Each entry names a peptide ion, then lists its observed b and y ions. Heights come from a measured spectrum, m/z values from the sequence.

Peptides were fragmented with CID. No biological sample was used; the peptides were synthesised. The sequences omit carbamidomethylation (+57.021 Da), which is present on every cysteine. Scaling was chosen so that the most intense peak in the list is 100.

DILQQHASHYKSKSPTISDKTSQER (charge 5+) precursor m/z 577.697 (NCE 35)
175.119(2) <y1>
216.614(1) <y3^2>
229.118(16) <b2>
250.136(1) <y6^3>
260.130(1) <y4^2>
288.479(1) <y7^3>
304.162(2) <y2>
310.654(3) <y5^2>
317.489(1) <y8^3>
342.202(4) <b3>
344.174(1) <b9^3>
355.184(1) <y9^3>
368.193(1) <b6^2>
374.701(5) <y6^2>
398.528(1) <b10^3>
403.711(1) <b7^2>
432.215(6) <y7^2>
432.220(6) <y3>
441.226(1) <b11^3>
447.227(1) <b8^2>
450.228(6) <y12^3>
470.237(3) <b12^3>
470.261(3) <b4>
475.731(10) <y8^2>
515.757(3) <b9^2>
519.252(15) <y4>
532.273(100) <y9^2>
541.946(5) <b14^3>
564.636(1) <y15^3>
597.289(3) <b10^2>
598.320(3) <b5>
618.990(12) <y16^3>
620.300(15) <y5>
631.323(7) <y11^2>
645.674(5) <b17^3>
674.685(11) <b18^3>
674.839(11) <y12^2>
704.852(2) <b12^2>
717.366(8) <y19^3>
735.378(3) <b6>
738.886(2) <y13^2>
748.395(3) <y6>
755.726(8) <b20^3>
768.900(17) <b13^2>
782.402(7) <y14^2>
789.408(2) <b21^3>
806.416(23) <b7>
812.416(3) <b14^2>
818.419(1) <b22^3>
846.450(3) <y15^2>
848.425(1) <y22^3>
863.422(2) <y7>
886.119(1) <y23^3>
893.448(1) <b8>
911.466(1) <b16^2>
923.814(1) <y24^3>
927.981(1) <y16^2>
950.454(3) <y8>
968.008(1) <b17^2>
1011.524(1) <b18^2>
1030.506(1) <b9>
1040.027(1) <y18^2>
1063.538(1) <y9>
1069.037(1) <b19^2>
1144.075(1) <y20^2>
1164.585(1) <y10>
1183.609(1) <b21^2>
1193.570(1) <b10>
1261.638(1) <y11>
1321.665(1) <b11>
1348.670(1) <y12>
1355.675(1) <b24^2>
1536.792(1) <b13>

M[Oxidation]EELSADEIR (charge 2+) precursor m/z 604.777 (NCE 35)
175.119(2) <y1>
277.085(24) <b2>
288.203(20) <y2>
302.158(1) <y5^2>
345.674(1) <y6^2>
402.217(1) <y7^2>
406.128(50) <b3>
417.246(24) <y3>
466.738(1) <y8^2>
519.212(38) <b4>
531.259(1) <y9^2>
532.273(24) <y4>
677.281(5) <b6>
690.342(100) <y6>
792.308(5) <b7>
803.426(71) <y7>
921.351(5) <b8>
932.468(49) <y8>
1034.435(5) <b9>
1061.511(4) <y9>

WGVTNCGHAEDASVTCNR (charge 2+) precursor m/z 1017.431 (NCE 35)
449.193(4) <y3>
492.211(5) <b9^2>
526.227(5) <y9^2>
550.240(38) <y4>
556.733(10) <b10^2>
558.267(8) <b5>
614.246(17) <b11^2>
649.309(12) <y5>
649.765(12) <b12^2>
658.786(9) <y12^2>
693.281(2) <b13^2>
718.298(9) <b6>
736.341(39) <y6>
738.801(21) <y13^2>
775.319(32) <b7>
793.339(4) <b15^2>
795.823(14) <y14^2>
807.378(100) <y7>
846.347(39) <y15^2>
895.881(24) <y16^2>
912.378(25) <b8>
922.405(52) <y8>
924.392(17) <y17^2>
930.375(17) <b17^2>
983.415(24) <b9>
1051.447(29) <y9>
1112.458(13) <b10>
1122.484(43) <y10>
1227.485(55) <b11>
1259.543(40) <y11>
1298.522(20) <b12>
1316.565(27) <y12>
1385.554(5) <b13>
1476.595(9) <y13>
1484.622(15) <b14>
1585.670(6) <b15>
1590.638(2) <y14>
1691.686(2) <y15>
1847.776(2) <y17>
1859.744(2) <b17>

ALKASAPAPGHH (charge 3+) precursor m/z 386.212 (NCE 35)
156.077(5) <y1>
157.115(3) <b3^2>
185.128(3) <b2>
224.109(69) <y4^2>
259.627(1) <y5^2>
271.668(1) <b6^2>
293.136(1) <y2>
308.154(48) <y6^2>
313.223(1) <b3>
320.195(85) <b7^2>
343.672(1) <y7^2>
350.157(5) <y3>
355.713(55) <b8^2>
404.240(1) <b9^2>
422.707(2) <y9^2>
432.751(1) <b10^2>
447.210(100) <y4>
471.293(1) <b5>
486.754(11) <y10^2>
501.280(2) <b11^2>
518.247(6) <y5>
542.330(30) <b6>
543.296(11) <y11^2>
615.300(3) <y6>
639.382(1) <b7>
710.420(21) <b8>
773.369(1) <y8>
864.494(1) <b10>

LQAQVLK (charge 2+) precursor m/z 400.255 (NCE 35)
147.113(3) <y1>
242.150(33) <b2>
244.166(1) <y4^2>
260.197(3) <y2>
279.684(1) <y5^2>
313.187(3) <b3>
343.713(4) <y6^2>
359.265(2) <y3>
441.246(1) <b4>
487.324(4) <y4>
540.314(2) <b5>
558.361(100) <y5>
653.398(5) <b6>
686.420(10) <y6>